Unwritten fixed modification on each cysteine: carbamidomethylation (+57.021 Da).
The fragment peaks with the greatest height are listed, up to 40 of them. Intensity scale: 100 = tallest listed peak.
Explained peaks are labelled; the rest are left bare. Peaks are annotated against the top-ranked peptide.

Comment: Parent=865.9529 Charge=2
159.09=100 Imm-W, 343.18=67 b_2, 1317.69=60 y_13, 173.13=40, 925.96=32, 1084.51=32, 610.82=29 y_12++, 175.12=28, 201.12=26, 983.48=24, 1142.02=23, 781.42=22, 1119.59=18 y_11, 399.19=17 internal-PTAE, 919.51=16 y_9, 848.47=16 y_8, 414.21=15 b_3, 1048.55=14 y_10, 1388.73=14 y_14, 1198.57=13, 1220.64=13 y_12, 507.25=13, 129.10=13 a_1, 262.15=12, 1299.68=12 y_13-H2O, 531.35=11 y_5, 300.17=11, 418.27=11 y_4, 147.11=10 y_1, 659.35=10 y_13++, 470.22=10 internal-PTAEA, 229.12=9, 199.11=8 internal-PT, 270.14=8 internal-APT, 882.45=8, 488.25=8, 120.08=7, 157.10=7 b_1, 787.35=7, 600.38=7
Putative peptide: [Carbamyl]-IWAPTAEASTELTGLK
Estimated confidence: 99%
Molecular formula: C77H123N19O26 | Mass error: +1.5 ppm | Protein's organism: Homo sapiens | Precursor neutral mass: 1729.891 Da

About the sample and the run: This one is from Homo sapiens. Digested with trypsin. MS/MS fragmentation: HCD.